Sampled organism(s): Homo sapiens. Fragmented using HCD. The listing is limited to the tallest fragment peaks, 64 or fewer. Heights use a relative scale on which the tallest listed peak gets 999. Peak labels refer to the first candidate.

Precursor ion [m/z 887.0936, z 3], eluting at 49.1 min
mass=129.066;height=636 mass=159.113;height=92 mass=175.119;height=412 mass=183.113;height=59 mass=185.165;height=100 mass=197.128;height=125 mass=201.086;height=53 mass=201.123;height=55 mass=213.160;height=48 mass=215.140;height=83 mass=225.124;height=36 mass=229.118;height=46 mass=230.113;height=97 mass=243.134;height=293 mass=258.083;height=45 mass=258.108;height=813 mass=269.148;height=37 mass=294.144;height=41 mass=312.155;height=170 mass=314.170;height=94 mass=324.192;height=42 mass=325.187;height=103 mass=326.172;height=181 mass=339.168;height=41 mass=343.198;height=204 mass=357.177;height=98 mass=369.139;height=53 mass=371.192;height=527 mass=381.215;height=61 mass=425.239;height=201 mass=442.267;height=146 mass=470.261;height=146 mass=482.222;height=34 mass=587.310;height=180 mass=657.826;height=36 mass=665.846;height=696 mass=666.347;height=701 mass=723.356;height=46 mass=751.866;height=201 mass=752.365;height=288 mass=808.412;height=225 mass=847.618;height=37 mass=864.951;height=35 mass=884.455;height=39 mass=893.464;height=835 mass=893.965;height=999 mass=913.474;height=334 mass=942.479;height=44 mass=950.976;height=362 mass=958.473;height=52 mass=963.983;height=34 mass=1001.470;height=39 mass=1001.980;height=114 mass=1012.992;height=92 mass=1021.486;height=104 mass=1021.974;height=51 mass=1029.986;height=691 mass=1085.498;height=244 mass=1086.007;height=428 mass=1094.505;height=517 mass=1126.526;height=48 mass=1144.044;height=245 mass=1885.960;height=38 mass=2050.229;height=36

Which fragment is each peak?
y1 +R 175.119
y5 587.310
y8 +PTQ 913.474
y11++ +NFR 665.846
y12++ +D 723.356
y13++ +G 751.866
y14++ +L 808.412
y15++ +I 864.951
y16++ +G 893.464
y17++ +D 950.976
b2 +AE 201.086
b3 +L 314.170
b20++ 1085.498
y16-H2O++ 884.455
y18-H2O++ 1021.974
y11++ isotope 666.347
y13++ isotope 752.365
y16++ isotope 893.965
b20++ isotope 1086.007

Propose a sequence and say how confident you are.
AELVEGC[Carbamidomethyl]DGILGDNFRPTQPLSDR
Probability: 0.99

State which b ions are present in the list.
b2, b3 and b20.

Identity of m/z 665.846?
The m/z 665.846 peak is y11++, meaning the last 11 residues (NFRPTQPLSDR), charge 2+.